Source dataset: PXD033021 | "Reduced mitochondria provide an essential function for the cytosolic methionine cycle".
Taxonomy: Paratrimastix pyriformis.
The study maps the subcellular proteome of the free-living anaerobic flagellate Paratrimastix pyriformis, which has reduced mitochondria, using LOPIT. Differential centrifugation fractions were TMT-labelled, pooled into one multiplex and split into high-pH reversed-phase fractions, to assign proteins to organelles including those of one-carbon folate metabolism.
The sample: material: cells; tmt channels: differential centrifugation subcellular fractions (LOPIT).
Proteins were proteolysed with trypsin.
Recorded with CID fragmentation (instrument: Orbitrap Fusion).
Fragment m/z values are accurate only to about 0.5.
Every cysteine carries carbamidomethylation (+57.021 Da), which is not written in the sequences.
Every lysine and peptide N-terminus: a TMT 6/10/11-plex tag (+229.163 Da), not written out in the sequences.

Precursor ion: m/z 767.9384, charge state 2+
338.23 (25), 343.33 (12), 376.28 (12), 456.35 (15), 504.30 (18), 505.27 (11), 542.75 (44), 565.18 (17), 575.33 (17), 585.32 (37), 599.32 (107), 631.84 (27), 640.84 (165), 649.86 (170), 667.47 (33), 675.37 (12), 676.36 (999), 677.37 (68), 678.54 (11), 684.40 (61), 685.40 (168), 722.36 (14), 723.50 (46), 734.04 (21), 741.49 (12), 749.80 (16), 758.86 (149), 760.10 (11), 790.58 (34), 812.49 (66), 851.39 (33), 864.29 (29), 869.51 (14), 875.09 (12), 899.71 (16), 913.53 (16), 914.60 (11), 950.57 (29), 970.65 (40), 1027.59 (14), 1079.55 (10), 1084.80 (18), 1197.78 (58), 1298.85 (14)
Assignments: 338.23: y3 +TAF, 851.39: y10, 950.57: y11 +V, 585.32: b3 +ILE, 684.40: b4 +V, 812.49: b6 +GA, 970.65: b8 +GT, 1197.78: b11 +GGL, 667.47: b4-NH3, 758.86: precursor-H2O 2+
Best hit: ILEVGAGTGGLTAF
Certainty: very strong, 99%
Alternatives: none
Modified residues: only the fixed ones
Mass error: +1.1 ppm
Matched intensity: 20%
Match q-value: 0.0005
Protein's organism: Paratrimastix pyriformis
Neutral mass: 1533.862 Da
Termini: one end was not made by the enzyme